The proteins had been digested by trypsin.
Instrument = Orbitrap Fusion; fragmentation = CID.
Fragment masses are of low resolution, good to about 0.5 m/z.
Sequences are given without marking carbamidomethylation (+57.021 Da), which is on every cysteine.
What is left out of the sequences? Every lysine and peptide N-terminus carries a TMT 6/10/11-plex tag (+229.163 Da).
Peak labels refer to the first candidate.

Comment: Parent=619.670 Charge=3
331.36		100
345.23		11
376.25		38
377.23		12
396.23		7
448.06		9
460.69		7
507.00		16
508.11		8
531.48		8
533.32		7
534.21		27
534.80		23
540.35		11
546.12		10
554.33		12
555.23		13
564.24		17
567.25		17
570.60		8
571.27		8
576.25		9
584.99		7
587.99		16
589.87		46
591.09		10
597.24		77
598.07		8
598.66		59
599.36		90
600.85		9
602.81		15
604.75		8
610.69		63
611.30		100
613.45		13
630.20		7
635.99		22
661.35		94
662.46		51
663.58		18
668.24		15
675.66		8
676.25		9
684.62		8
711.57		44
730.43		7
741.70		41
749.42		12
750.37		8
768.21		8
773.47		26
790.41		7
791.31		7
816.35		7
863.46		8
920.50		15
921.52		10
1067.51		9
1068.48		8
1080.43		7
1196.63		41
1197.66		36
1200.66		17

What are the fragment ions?
331.36 → y4 2+
661.35 → y4
598.66 → b9 2+
662.46 → y4 M+1
589.87 → b9-H2O 2+
741.70 → b12 2+
1196.63 → b9
376.25 → y1
1197.66 → b9 M+1
534.21 → b8 2+
773.47 → y5-NH3
564.24 → y3
920.50 → b7
555.23 → y9 2+
749.42 → b4
921.52 → b7 M+1
676.25 → b11 2+
1067.51 → b8
863.46 → b6
790.41 → y5

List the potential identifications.
- FMIQGGGFEPGMK (prob. 99%)

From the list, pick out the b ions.
b4, b6, b7, b8, b9, b11 and b12.

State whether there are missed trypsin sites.
None present.

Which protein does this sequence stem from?
Peptidyl-prolyl cis-trans isomerase B (ppiB, P23869), residues 48 to 60.